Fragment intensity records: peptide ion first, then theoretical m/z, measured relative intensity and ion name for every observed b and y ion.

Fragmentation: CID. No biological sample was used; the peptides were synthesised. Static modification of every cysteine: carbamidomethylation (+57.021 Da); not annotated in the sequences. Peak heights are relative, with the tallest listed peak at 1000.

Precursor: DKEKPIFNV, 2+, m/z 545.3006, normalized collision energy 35
232.129/180 y2
244.129/180 b2
356.205/30 b6 2+
359.218/10 y6 2+
373.172/290 b3
379.198/150 y3
429.740/100 b7 2+
486.761/670 b8 2+
487.787/1000 y8 2+
492.282/60 y4
501.267/400 b4
589.334/560 y5
598.320/20 b5
711.404/360 b6
717.429/340 y6
846.472/640 y7
858.472/540 b7
972.515/40 b8
974.567/10 y8

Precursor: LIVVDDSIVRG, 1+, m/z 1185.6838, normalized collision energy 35
425.312/20 b4
444.293/20 y4
531.325/1000 y5
540.339/20 b5
646.352/800 y6
655.366/20 b6
742.398/80 b7
761.379/40 y7
855.482/50 b8
860.447/40 y8
954.551/20 b9
959.516/40 y9
1072.600/20 y10
1110.652/340 b10

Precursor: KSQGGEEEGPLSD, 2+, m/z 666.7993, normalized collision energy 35
216.134/30 b2
221.077/150 y2
344.193/40 b3
401.214/20 b4
431.214/150 y4
458.236/30 b5
488.235/260 y5
500.223/40 b10 2+
556.765/260 b11 2+
587.278/150 b6
600.281/1000 b12 2+
617.278/120 y6
716.321/220 b7
746.320/100 y7
845.364/420 b8
875.363/20 y8
902.385/270 b9
932.384/40 y9
989.406/90 y10
999.438/10 b10
1112.522/660 b11
1117.464/40 y11

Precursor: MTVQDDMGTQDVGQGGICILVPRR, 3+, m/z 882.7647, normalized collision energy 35
264.174/20 y4 2+
320.716/30 y5 2+
332.164/30 b3
377.258/30 y6 2+
428.273/110 y3
457.274/80 y7 2+
460.222/60 b4
513.816/40 y8 2+
527.341/40 y4
542.326/40 y9 2+
570.837/80 y10 2+
575.249/40 b5
634.866/40 y11 2+
640.425/40 y5
663.377/330 y12 2+
690.276/140 b6
712.911/270 y13 2+
753.509/30 y6
770.425/170 y14 2+
821.317/100 b7
834.454/200 y15 2+
913.540/740 y7
979.386/410 b9
1026.624/10 y8
1036.522/470 y19 2+
1083.646/30 y9
1094.036/1000 y20 2+
1107.445/30 b10
1140.667/30 y10
1158.065/860 y21 2+
1207.599/520 y22 2+
1222.471/50 b11
1258.123/160 y23 2+
1268.726/110 y11
1321.540/30 b12
1325.747/10 y12
1424.815/20 y13
1506.620/20 b14